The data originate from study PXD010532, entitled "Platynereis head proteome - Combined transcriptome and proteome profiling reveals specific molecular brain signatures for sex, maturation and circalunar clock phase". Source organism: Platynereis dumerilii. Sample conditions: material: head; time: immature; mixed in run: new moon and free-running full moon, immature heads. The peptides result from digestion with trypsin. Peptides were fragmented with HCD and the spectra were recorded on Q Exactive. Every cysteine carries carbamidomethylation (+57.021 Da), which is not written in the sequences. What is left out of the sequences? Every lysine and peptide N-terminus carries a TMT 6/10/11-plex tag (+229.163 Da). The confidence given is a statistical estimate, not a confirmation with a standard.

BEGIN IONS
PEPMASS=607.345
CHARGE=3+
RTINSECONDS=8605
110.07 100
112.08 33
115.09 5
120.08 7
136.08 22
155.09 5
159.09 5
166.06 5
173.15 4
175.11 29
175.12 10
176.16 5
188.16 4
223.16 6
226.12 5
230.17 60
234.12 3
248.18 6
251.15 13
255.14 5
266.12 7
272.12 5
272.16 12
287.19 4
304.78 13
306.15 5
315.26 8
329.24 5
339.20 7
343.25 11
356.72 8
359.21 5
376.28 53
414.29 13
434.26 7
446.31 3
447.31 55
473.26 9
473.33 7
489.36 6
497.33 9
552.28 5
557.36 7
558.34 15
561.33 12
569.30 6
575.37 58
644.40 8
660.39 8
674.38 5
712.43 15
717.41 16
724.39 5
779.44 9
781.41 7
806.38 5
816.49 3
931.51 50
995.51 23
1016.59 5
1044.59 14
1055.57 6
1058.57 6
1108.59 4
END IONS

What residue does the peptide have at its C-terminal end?
Lysine [K].

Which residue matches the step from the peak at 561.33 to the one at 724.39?
They sit 163.06 apart, and that matches tyrosine (Y) (residue mass 163.06).

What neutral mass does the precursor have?
That works out to 1819.013 Da: (m/z − 1.00728) × 3.

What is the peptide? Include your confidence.
LAM[Oxidation]YGVDLHQAK (very strong)

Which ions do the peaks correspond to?
- H immonium, 110.07
- tag ion, 230.17
- y3, 575.37
- y2, 447.31
- y1, 376.28
- b7-CH4SO, 931.51
- b7, 995.51
- Y immonium, 136.08
- b5-CH4SO, 717.41
- y3-NH3, 558.34
- y4, 712.43
- b8-CH4SO, 1044.59
- int(LH), 251.15
- b2, 414.29
- b3, 561.33
- b1, 343.25
- b3-CH4SO, 497.33
- a1, 315.26
- y4++, 356.72
- b4-CH4SO, 660.39
- int(HQ), 266.12
- b5, 781.41
- y3-H2O, 557.36
- int(LH-CO), 223.16
- b4, 724.39
- int(GVD), 272.12
- b8, 1108.59

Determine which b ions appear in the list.
b1, b2, b3, b4, b5, b7 and b8.

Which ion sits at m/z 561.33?
m/z 561.33 represents b3, namely the first 3 residues (LAM), charge 1+.